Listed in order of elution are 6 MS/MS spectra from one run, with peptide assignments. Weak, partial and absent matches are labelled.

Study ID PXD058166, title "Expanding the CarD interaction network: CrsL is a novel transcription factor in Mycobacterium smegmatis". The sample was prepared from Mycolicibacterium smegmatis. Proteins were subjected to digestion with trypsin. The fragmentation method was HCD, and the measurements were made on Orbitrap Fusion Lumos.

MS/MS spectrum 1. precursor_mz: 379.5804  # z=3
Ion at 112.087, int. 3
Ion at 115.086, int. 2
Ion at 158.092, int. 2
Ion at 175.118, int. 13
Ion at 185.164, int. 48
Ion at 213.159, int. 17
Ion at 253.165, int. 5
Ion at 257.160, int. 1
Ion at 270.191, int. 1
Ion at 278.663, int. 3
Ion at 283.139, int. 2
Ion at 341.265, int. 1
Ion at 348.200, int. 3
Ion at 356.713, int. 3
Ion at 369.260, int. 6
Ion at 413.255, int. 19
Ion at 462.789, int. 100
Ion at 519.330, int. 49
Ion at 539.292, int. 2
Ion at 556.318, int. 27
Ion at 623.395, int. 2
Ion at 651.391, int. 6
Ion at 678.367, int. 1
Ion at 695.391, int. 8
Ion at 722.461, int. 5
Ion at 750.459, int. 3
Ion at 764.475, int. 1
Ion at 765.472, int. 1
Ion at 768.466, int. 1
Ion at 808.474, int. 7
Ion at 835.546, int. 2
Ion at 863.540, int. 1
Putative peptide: VLVIRPGQVR (confident)
Ions assigned: {"112.09": "imm. R-NH3", "158.09": "y1-NH3", "175.12": "y1", "185.16": "a2", "213.16": "b2", "257.16": "y2-NH3", "270.19": "IR internal", "278.66": "y5 2+", "283.14": "PGQ internal", "348.20": "y6-NH3 2+", "356.71": "y6 2+", "369.26": "VIR internal", "413.26": "y7 2+", "462.79": "y8 2+", "519.33": "y9 2+", "539.29": "y5-NH3", "556.32": "y5", "695.39": "y6-NH3", "808.47": "y7-NH3", "835.55": "a8", "863.54": "b8"}

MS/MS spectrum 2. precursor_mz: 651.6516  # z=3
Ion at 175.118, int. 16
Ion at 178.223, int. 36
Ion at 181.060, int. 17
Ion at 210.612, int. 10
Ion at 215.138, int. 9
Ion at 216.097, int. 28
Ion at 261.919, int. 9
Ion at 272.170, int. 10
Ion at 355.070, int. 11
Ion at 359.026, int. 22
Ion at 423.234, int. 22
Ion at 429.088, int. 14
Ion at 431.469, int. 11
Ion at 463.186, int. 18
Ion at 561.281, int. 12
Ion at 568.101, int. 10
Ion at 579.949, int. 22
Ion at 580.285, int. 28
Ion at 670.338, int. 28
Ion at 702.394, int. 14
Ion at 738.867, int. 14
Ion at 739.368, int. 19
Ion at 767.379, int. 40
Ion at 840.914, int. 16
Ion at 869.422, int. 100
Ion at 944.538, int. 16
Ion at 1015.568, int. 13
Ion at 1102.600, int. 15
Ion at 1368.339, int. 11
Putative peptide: SQGFGHAAFADRLGDTFR (fairly confident)
Ions assigned: {"175.12": "y1", "216.10": "b2", "423.23": "y3", "579.95": "y16 3+", "580.29": "y16 3+ iso1", "670.34": "y12 2+", "738.87": "y13 2+", "739.37": "y13 2+ iso1", "767.38": "y14 2+", "840.91": "y15 2+", "869.42": "y16 2+"}

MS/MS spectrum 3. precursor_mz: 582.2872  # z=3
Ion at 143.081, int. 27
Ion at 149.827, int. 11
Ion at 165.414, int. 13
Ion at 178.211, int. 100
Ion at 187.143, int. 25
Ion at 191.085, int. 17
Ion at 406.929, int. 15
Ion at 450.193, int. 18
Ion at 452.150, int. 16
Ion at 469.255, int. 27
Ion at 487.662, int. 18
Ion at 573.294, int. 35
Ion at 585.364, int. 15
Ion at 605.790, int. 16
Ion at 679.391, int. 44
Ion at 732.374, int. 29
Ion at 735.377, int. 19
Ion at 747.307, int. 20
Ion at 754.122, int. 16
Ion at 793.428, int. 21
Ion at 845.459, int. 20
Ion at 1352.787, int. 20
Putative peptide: SMASGYAGVQNPLFFR (tentative)
Ions assigned: {"191.09": "a2", "469.26": "y3", "679.39": "y5", "793.43": "y6"}

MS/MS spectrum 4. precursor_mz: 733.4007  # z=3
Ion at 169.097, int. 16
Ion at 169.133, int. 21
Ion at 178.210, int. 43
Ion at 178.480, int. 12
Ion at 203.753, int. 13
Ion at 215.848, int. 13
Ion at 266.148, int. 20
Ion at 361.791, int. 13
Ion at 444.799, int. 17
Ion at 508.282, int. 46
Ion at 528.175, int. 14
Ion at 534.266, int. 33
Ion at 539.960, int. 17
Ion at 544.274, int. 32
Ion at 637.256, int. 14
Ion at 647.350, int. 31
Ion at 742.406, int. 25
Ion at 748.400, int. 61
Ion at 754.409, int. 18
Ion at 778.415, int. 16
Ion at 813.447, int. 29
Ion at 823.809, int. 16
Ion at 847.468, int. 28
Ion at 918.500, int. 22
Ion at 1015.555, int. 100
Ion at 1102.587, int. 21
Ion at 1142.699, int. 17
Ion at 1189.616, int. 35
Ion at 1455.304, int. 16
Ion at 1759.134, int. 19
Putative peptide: VTLANATAAPVSSPAVTIMLDR (fairly confident)
Ions assigned: {"169.10": "AP internal", "508.28": "y9 2+", "534.27": "y4", "647.35": "y5", "742.41": "b8", "748.40": "y6", "813.45": "b9", "847.47": "y7", "918.50": "y8", "1015.56": "y9", "1102.59": "y10", "1189.62": "y11"}

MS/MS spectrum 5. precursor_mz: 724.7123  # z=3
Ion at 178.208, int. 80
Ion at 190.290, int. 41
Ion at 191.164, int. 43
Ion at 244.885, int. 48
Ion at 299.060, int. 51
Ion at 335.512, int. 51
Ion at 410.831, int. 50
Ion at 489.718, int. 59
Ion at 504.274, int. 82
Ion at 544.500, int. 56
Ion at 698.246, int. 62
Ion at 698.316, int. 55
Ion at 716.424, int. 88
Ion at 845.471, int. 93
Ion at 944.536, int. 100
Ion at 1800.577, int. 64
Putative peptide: (ac)-STPGTGAAGATSGVAVELVDLTR (tentative)
Ions assigned: {"504.27": "y4", "716.42": "y6", "845.47": "y7", "944.54": "y8"}

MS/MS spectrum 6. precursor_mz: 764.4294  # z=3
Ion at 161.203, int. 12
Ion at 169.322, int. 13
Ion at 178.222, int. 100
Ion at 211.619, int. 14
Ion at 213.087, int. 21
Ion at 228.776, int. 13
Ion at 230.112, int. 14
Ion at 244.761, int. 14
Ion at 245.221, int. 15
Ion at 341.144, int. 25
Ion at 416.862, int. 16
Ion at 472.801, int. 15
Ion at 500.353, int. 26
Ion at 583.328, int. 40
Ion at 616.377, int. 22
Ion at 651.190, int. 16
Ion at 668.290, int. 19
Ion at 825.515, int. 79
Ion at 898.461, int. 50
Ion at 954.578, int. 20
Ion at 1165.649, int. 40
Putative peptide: IPEQVYVSPLPDQPLDVLLR (tentative)
Ions assigned: {"213.09": "PD internal", "341.14": "PDQ internal", "500.35": "y4", "583.33": "y10 2+", "825.52": "y7", "898.46": "b8-H2O", "1165.65": "y10"}